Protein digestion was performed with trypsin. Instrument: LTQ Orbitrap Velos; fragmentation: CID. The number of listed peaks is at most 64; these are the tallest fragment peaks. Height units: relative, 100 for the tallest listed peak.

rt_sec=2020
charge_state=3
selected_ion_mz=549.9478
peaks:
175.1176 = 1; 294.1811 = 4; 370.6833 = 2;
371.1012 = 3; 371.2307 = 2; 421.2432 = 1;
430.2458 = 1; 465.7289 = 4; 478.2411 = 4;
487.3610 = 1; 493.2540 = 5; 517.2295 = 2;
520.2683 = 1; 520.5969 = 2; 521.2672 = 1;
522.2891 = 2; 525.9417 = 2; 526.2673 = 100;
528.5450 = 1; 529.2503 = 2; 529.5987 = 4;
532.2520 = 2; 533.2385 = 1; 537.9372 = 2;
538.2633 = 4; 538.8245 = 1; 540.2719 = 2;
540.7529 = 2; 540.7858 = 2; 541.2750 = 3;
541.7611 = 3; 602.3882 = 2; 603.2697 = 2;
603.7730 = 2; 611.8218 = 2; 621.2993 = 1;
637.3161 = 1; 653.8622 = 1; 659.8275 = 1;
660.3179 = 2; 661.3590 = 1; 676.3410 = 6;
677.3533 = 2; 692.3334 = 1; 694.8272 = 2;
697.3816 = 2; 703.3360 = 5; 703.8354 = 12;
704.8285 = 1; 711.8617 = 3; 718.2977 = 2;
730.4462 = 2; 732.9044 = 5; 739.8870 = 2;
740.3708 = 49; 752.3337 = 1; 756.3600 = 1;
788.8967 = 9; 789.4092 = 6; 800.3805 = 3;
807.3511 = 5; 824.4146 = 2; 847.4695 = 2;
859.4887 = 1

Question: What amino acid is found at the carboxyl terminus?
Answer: Lysine [K].

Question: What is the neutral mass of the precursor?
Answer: A neutral mass of 1646.822 Da follows from (m/z − 1.00728) × 3.

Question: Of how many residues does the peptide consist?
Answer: It has 15 residues.

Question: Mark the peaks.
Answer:
421.2432 y7-H2O++
430.2458 y7++
487.3610 y4
526.2673 y14+++
602.3882 y5
611.8218 y10++
676.3410 y11++
711.8617 y12++
718.2977 b7
730.4462 y6
740.3708 y13++
788.8967 y14++
824.4146 precursor++
859.4887 y7

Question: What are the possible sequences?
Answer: APGAEEYAQ[Deamidated]QDVLKK
Probability correct: 0.95
Next best: none